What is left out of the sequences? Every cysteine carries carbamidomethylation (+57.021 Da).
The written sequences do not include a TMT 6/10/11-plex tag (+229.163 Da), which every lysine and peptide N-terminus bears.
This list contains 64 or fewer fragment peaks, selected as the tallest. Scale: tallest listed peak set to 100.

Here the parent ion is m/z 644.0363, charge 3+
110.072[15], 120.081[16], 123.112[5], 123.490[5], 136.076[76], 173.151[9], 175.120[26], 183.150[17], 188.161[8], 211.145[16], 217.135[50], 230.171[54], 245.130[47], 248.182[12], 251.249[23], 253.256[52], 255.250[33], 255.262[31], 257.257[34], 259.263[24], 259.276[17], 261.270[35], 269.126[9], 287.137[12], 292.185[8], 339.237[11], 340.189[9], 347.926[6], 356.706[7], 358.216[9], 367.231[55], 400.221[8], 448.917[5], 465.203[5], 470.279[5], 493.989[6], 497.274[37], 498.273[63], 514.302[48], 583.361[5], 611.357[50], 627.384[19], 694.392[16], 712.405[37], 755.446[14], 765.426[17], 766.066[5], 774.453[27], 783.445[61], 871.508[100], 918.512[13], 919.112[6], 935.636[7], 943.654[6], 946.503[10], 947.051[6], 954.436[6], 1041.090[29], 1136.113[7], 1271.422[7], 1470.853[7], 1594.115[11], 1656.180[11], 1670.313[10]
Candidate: HMITAYIPFLPLER
Reliability: almost certain
Modifications: only the fixed ones
Formula: C89[13C]4H145N20[15N]O21S
Error: +6.3 ppm
Intensity explained: 68%
Backbone bonds with an ion: 11 of 13
Protein: Torsin (MGAL_10B059526, A0A8B6F5U3)
Location: 266-279
Assigned peaks:
mz,ion
110.072,H immonium
120.081,F immonium
136.076,Y immonium
175.120,y1
183.150,internal IP-CO
211.145,internal IP
217.135,internal PF-CO
230.171,whole tag
245.130,internal PF
287.137,y2-NH3
339.237,a1
340.189,internal PLE
356.706,b4++
358.216,internal IPF
367.231,b1
400.221,y3-NH3
470.279,a2
497.274,y4-NH3
498.273,b2
514.302,y4
583.361,a3
611.357,b3
627.384,y5
694.392,b4-H2O
712.405,b4
755.446,a5
765.426,b5-H2O
774.453,y6
783.445,b5
871.508,y7
918.512,a6
946.503,b6

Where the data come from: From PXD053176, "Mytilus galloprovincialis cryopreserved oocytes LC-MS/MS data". The sample under study is from Mytilus galloprovincialis. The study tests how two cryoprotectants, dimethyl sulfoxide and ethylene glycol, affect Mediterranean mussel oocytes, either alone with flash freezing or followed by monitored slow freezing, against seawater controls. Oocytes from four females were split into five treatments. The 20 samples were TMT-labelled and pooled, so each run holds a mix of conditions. Sample details: material: oocytes; multiplexed conditions: seawater control, DMSO 1.5 M, ethylene glycol 1.5 M, each cryoprotectant with flash freezing or monitored slow freezing; fraction: 8. The sample was digested using trypsin. The peptides were measured on LTQ Orbitrap Elite.